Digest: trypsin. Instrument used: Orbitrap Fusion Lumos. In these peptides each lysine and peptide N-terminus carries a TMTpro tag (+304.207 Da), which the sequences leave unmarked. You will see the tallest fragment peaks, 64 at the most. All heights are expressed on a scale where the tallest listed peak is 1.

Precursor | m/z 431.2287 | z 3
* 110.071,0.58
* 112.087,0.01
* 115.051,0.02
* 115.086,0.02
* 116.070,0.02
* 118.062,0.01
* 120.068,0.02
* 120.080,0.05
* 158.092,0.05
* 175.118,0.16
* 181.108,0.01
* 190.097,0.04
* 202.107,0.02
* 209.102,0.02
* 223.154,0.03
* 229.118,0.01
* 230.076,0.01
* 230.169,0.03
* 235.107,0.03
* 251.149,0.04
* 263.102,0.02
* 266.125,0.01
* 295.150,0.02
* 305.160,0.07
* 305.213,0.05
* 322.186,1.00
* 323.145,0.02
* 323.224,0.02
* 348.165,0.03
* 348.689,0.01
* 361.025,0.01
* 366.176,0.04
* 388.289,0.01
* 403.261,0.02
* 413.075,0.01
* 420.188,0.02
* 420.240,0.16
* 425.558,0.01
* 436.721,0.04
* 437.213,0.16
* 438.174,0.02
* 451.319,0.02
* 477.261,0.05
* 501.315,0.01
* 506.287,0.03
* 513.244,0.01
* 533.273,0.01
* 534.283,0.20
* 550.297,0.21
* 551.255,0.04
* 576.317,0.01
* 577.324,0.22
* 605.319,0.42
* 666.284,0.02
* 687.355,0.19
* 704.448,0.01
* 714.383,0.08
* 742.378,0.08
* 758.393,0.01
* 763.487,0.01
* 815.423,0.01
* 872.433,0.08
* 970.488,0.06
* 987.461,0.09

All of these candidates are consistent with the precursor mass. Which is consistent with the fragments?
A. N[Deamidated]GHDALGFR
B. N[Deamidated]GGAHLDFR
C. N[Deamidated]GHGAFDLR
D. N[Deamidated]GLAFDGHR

The answer is N[Deamidated]GGAHLDFR, option B.

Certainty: high, 99%
Peak annotations: 175.118 -> y1+ | 322.186 -> y2+ | 437.213 -> y3+ | 550.297 -> y4+ | 687.355 -> y5+ | 758.393 -> y6+ | 872.433 -> y8+ | 436.721 -> y8++ | 420.240 -> b1+ | 477.261 -> b2+ | 534.283 -> b3+ | 605.319 -> b4+ | 742.378 -> b5+ | 970.488 -> b7+ | 158.092 -> y1-NH3+ | 305.160 -> y2-NH3+ | 420.188 -> y3-NH3+ | 533.273 -> y4-NH3+ | 506.287 -> a3+ | 577.324 -> a4+ | 714.383 -> a5+ | 115.051 -> internal GG | 181.108 -> internal AH-CO | 209.102 -> internal AH | 223.154 -> internal HL-CO | 229.118 -> internal LD | 235.107 -> internal DF-CO | 251.149 -> internal HL | 263.102 -> internal DF | 266.125 -> internal GAH | 323.145 -> internal GGAH | 366.176 -> internal HLD | 513.244 -> internal HLDF | 110.071 -> immonium H | 112.087 -> immonium R-NH3 | 120.080 -> immonium F | 305.213 -> whole tag